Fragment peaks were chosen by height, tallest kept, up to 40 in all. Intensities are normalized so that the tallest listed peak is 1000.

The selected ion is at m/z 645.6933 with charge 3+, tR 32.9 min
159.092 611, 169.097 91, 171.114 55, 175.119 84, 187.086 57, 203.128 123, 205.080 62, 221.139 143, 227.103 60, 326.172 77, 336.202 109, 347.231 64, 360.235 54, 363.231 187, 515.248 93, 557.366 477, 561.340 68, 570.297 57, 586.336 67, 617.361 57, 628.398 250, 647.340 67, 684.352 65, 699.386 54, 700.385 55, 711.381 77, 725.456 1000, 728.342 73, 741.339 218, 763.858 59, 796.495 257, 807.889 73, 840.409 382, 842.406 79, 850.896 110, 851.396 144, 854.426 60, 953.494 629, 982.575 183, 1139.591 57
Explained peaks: 347.231: y3 +TVK; 557.366: y5 +PL; 628.398: y6 +A; 725.456: y7 +P; 363.231: y7++; 796.495: y8 +A; 982.575: y9 +W; 515.248: b4; 741.339: b6 +PE; 840.409: b7 +V; 953.494: b8 +L; 570.297: b9++ +W; 169.097: internal-AP; 227.103: internal-EP; 326.172: internal-PEV; 159.092: imm. W
Candidates:
  KEQEPEVLWAPAPLTVK (prob. 99%)
Elemental formula: C90H143N21O26
Precursor mass error: +3.5 ppm
Neutral mass: 1934.058 Da
Stretches of unproven order: K1-E4, P5-E6, P13-L14, T15-K17

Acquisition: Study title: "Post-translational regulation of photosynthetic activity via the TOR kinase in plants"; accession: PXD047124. Taxonomy: Nicotiana benthamiana. Conditions of this sample: material: leaf; treatment: vehicle (DMSO). Enzymatic digestion was performed using trypsin. Which instrument and fragmentation? Q Exactive and HCD.